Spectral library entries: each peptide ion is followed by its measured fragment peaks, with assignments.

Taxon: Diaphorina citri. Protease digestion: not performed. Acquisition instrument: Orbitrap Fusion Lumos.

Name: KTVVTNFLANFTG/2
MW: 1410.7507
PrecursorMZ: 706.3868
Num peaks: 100
101.071 6
102.055 8
110.072 17
115.087 3
119.049 4
120.081 92 F immonium
129.066 4
129.103 100
130.065 3
136.076 71
141.103 5
159.077 9 y2-H2O+
159.092 6
169.098 5
169.133 4
173.129 3
177.087 37 y2+
181.098 17
183.114 3
183.150 8
185.093 4
185.129 5
186.088 10
186.124 5
187.144 3
195.113 4
197.129 5
199.109 3
201.124 8
212.104 6
212.139 3 b2-H2O+
213.087 6
215.140 4
216.098 4
221.129 9
226.119 5
227.102 3
230.150 5 b2+
233.129 5
234.124 15
240.134 7
244.094 3
249.124 16
261.124 4
262.119 13
284.128 4
285.191 3
288.135 3
292.131 6
299.141 4
299.170 4 LAN internal
306.145 8 y3-H2O+
318.146 3
324.156 8 y3+
329.219 5 b3+
332.162 5
333.156 5 ANF internal
352.162 3
363.167 12 TNF internal
370.172 5
375.206 4 NFL internal
381.729 3
389.184 5
395.726 5 b7++
417.175 4
420.187 4 y4-H2O+
428.289 11 b4+
434.206 3 ANFT internal
446.239 4 NFLA internal
452.274 4 b8++
462.235 3 VTNF internal
469.242 4
476.254 3 TNFL internal
487.788 3 b9++
511.327 3 b5-H2O+
529.353 3
530.257 3
544.811 3 b10++
547.286 4
618.346 12 b11++
626.350 3 b6-NH3+
643.386 8 b6+
646.355 4
660.359 4 b12-NH3++
689.360 3
697.364 4
697.877 4 parent-NH3++
773.427 4 b7-NH3+
790.449 25 b7+
791.462 7
817.360 5
903.533 16 b8+
930.451 4
956.542 3
974.569 17 b9+
1029.517 3
1070.592 3
1071.589 6 b10-NH3+
1088.614 23 b10+
1235.684 4 b11+
Posterior probability: 0.99

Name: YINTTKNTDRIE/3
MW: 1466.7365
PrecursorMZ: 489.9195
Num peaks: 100
102.056 2 E immonium
110.072 15
112.088 4 R-NH3 immonium
115.088 2
116.072 2
119.050 2
120.082 6
126.056 9
129.103 49
130.051 2 y1-H2O+
130.088 2
130.161 2
133.062 2
136.064 9
136.076 100 Y immonium
138.056 6
140.083 3
143.121 2
144.067 3
147.114 5
148.062 2 y1+
156.078 4
159.113 2
164.095 2
167.021 3
167.310 2
171.078 2
175.121 2
178.233 2
186.078 7
188.104 5 NT-CO internal
192.067 3
198.090 3 NT-H2O internal
201.125 2
204.089 6
210.078 2
215.141 2
216.101 8 NT internal
218.067 3
227.105 2
228.136 2 IN internal
230.120 1
230.128 1
230.154 10
244.134 2
244.170 2
249.160 70 a2+
260.198 12
274.495 2
277.123 5
277.159 10 b2+
278.158 2
285.139 9
290.073 2
292.996 2
294.000 2
294.995 10
296.089 2
327.089 9
337.085 3
361.205 10 b6++
375.160 2
384.207 3
401.988 3
410.100 2
417.252 8 y3+
419.000 3
420.001 7
424.750 2
429.084 2
438.239 8 y7++
447.093 2
466.233 5
466.743 2
472.236 3
479.761 3 y8-H2O++
480.251 2 y8-NH3++
480.754 3
514.275 2 y4-H2O+
522.782 8
530.284 7 y9-H2O++
532.282 8 y4+
539.283 11 y9++
578.298 6
578.792 6
587.299 20 y10-H2O++
587.792 28 y10-NH3++
596.303 59 y10++
597.315 8
601.795 2
633.318 14 y5+
644.335 11 y11-NH3++
652.848 21 y11++
729.374 2
747.366 37 y6+
775.441 12
875.460 12 y7+
876.476 3
976.503 12 y8+
977.524 6
Posterior probability: 0.99

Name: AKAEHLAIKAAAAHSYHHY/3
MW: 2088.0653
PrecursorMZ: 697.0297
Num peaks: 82
102.055 4 E immonium
110.071 60 H immonium
110.078 3
122.290 2
126.055 56
129.091 3
129.102 100
129.112 6
136.076 12 Y immonium
138.055 36
138.065 4
141.100 3
144.065 27
144.484 3
155.118 4
156.078 15
167.019 3
168.066 13
186.076 60
192.065 4
200.140 13 b2+
204.086 66
212.108 4
224.195 3
226.155 6
229.118 4
229.506 3
230.153 4
238.977 3
239.007 3
271.173 4 b3+
299.070 4
301.128 5 y2-H2O+
319.138 37 y2+
440.249 5
451.230 5 AEHL internal
456.205 5 y3+
517.316 4 b10++
537.278 6 b5+
564.257 4 y10++
582.326 4
618.987 5
627.679 8
630.653 5 y17+++
630.994 16
636.671 6
642.674 8
650.366 6 b6+
678.400 6
680.321 6
681.098 4
687.840 6
688.856 14
690.384 5
692.900 6
694.707 5
706.304 6 y5+
714.561 4
720.372 7 y13++
721.390 8 b7+
722.412 5
776.906 6 y14++
777.902 8
817.447 5 b16++
834.484 15 b8+
843.360 13 y6+
844.366 14
845.434 12 y15++
871.968 7
872.480 13
885.977 24 b17++
886.481 31 b17++ isotope
937.461 4
945.476 14 y17++
945.981 21 b18-NH3++
985.422 13 y8+
986.628 25
987.615 14
1056.464 6 y9+
1127.507 15 y10+
1189.701 7
1190.682 7
Posterior probability: 0.99

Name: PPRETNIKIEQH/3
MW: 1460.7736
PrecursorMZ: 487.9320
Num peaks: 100
101.071 9 Q immonium
102.055 11 E immonium
110.071 47 H immonium
120.081 5
126.055 5
129.066 3
129.102 100
130.050 3
136.076 8
147.113 3
156.076 83 y1+
156.090 4
163.108 3
173.129 3
178.236 5
186.123 3
192.065 4
195.114 4 b2+
201.123 3
212.139 3
213.087 8 ET-H2O internal
215.139 4 IE-CO internal
218.064 18
218.149 3
229.118 11
231.097 8 ET internal
241.082 4
242.186 8 IK internal
243.134 9 IE internal
246.144 9
248.075 4
249.097 3
259.093 12
260.198 3
266.125 10 y2-H2O+
267.107 16 y2-NH3+
284.136 5 y2+
292.994 52
327.682 4 y5++
335.006 11
345.132 3
348.176 17 b6++
376.212 4
384.228 4 y6++
390.721 16
394.222 4
395.170 9 y3-H2O+
396.210 3 b7-NH3++
403.267 8
404.720 4 b7++
409.070 16
413.182 11 y3+
415.100 4
444.254 4
455.582 8 y11+++
460.254 4 b8-NH3++
467.260 14
468.765 26 b8++
470.223 8
472.596 10
472.924 21
478.774 3
479.278 3
480.259 3 b4+
481.930 4 parent-H2O+++
482.256 25 parent-NH3+++
489.871 5
507.780 3
514.299 7
516.302 13 b9-H2O++
524.282 4
525.310 9 b9++
526.260 35 y4+
549.277 3
551.808 10
558.276 4
581.306 4 b5+
589.822 16 b10++
614.337 4
636.359 4 y5-H2O+
645.354 9 b11-NH3++
651.334 3
653.864 9 b11++
654.355 31 y5+
660.358 10
665.355 3
667.347 4
674.349 14 y11-NH3++
678.329 4 b6-NH3+
682.867 28 y11++
694.843 3
695.348 50 b6+
767.435 3 y6+
774.392 3
780.436 24 a7+
791.408 5 b7-NH3+
808.430 23 b7+
825.463 8
839.469 5
936.518 8 b8+
Posterior probability: 0.99

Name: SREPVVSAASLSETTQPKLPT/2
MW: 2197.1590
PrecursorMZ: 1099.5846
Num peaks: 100
101.071 5 Q immonium
102.054 3 y1-H2O+
110.071 5
115.086 3
116.070 1
120.081 4
126.055 6
129.102 47
136.075 2
138.055 5
144.065 3
168.065 1
171.076 4
185.092 3 TT-H2O internal
186.074 4
189.086 1 SE-CO internal
197.165 2
201.122 1 SL internal
203.102 1 TT internal
204.087 5
211.143 1 LP internal
217.080 2 SE internal
217.118 18 y2+
226.155 100 PK internal
229.153 5
230.113 3 TQ internal
240.134 6
244.139 3 b2+
244.212 2
270.179 5
300.119 1
311.245 3
321.228 8
330.203 9 y3+
336.202 3
337.188 3
339.238 30 PKL internal
345.187 3 a3+
354.214 3 QPK internal
373.182 8 b3+
450.273 1
483.754 5 b10-H2O++
492.215 5
492.758 3 b10++
540.295 3 b11-H2O++
555.350 15 y5+
569.298 7 b5+
583.809 4 b12-H2O++
640.376 3 a6+
648.329 3 b13-H2O++
652.248 7
668.373 12 b6+
669.386 5
707.865 3 b14++
740.381 5
740.873 3
749.382 6 b15-H2O++
755.403 4 b7+
798.443 2 a8+
813.406 2 b16-H2O++
826.438 4 b8+
869.487 2 a9+
885.479 3
897.475 11 b9+
926.480 2 b18-NH3++
934.993 2 b18++
935.490 3 b18++ isotope
966.494 4 b10-H2O+
967.511 2
969.021 1 y19-H2O++
969.515 2 y19-NH3++
973.522 2
974.009 2
977.537 14
982.524 18 b19-H2O++
983.026 26 b19-NH3++
984.509 6 b10+
991.532 43 b19++
992.031 64 b19++ isotope
1040.044 3 b20++
1069.612 4
1070.596 2
1081.598 3
1097.588 11 b11+
1184.610 5 b12+
1185.629 3
1313.667 9 b13+
1315.651 1
1414.709 4 b14+
1471.746 3
1472.740 3
1487.774 3 a15+
1497.762 3 b15-H2O+
1515.777 7 b15+
1516.760 6
1599.793 3
1615.833 13 a16+
1625.803 2 b16-H2O+
1626.800 3 b16-NH3+
1643.820 30 b16+
Posterior probability: 0.99